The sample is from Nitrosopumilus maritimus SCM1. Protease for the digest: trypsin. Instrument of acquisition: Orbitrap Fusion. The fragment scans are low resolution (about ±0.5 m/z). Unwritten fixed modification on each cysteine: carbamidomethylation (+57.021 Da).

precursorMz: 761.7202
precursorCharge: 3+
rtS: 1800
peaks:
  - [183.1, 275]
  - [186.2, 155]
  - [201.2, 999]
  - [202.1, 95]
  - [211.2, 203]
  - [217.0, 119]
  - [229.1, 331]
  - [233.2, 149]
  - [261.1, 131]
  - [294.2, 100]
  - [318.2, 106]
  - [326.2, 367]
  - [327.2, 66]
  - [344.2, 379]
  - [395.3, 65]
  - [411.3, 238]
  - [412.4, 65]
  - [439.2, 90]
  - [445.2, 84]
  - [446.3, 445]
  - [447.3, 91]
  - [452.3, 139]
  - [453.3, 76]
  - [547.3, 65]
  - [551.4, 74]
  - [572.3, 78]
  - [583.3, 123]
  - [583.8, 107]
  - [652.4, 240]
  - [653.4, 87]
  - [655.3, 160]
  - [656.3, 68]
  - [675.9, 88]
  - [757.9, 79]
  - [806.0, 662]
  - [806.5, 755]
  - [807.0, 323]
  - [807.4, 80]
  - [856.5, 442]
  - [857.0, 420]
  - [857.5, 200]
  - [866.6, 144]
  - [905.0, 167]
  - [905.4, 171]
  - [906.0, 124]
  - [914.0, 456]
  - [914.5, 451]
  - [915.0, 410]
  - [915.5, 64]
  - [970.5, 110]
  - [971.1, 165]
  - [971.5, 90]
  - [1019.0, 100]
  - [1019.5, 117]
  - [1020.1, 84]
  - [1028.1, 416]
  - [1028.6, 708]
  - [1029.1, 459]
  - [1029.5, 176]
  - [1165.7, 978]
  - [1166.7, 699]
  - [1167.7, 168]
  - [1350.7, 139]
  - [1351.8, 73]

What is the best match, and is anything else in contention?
{"EVDIDTPYGKPSDTITVGTFK": "99%"}

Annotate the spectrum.
y2 (294.2), y3 (395.3), y4 (452.3), y5 (551.4), y6 (652.4), y8 (866.6), y11 (1165.7), y11++ (583.3), y13 (1350.7), y13++ (675.9), y15++ (806.0), y16++ (856.5), y17++ (914.0), y18++ (970.5), y19++ (1028.1), b2 (229.1), b3 (344.2), b5 (572.3), y17-H2O++ (905.0), y19-H2O++ (1019.0), b2-H2O (211.2), b3-H2O (326.2), b4-H2O (439.2), b6-H2O (655.3), a2 (201.2), y6 13C (653.4), b6-H2O 13C (656.3), y11 13C (1166.7), y13 13C (1351.8)